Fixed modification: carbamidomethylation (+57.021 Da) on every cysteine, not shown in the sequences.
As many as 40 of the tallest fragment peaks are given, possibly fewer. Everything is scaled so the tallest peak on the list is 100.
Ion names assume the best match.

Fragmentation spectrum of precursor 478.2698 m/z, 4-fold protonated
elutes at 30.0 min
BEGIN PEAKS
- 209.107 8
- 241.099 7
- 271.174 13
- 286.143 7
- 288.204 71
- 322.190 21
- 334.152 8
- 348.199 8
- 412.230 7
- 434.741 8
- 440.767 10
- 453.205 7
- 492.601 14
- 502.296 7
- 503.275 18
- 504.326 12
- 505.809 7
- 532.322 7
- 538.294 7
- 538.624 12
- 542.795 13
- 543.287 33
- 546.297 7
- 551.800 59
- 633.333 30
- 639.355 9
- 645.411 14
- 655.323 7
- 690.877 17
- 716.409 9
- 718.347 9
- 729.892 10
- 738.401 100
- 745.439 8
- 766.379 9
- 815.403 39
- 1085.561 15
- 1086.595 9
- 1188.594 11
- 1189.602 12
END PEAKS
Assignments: 288.204 [y2], 503.275 [y8²⁺], 551.800 [y9²⁺], 633.333 [y10²⁺], 738.401 [y12²⁺], 492.601 [y12³⁺], 538.294 [y13³⁺], 532.322 [b5], 645.411 [b6], 271.174 [y2-NH3], 639.355 [y5-NH3], 1085.561 [y9-NH3], 542.795 [y9-H2O²⁺], 543.287 [y9-NH3²⁺], 729.892 [y12-NH3²⁺], 504.326 [a5], 538.624 [y13³⁺ M+1]
Proposed peptides:
1. ILAHPLYPYSVRPDLR, strong
Modifications: none; Molecular formula: C90H140N24O22; Bonds covered: 7 of 15; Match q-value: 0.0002; Measured neutral mass: 1909.050 Da; Order not fixed by the main ion series: I1-A3, Y9-D14, L15-R16

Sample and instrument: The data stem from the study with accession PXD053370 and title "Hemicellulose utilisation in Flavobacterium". The sample comes from Flavobacterium sp. F52. Sample conditions: strain: DSM2064 (UW101); material: whole cells; medium: minimal A medium with xyloglucan. The peptides result from digestion with trypsin. Spectra from Orbitrap Fusion.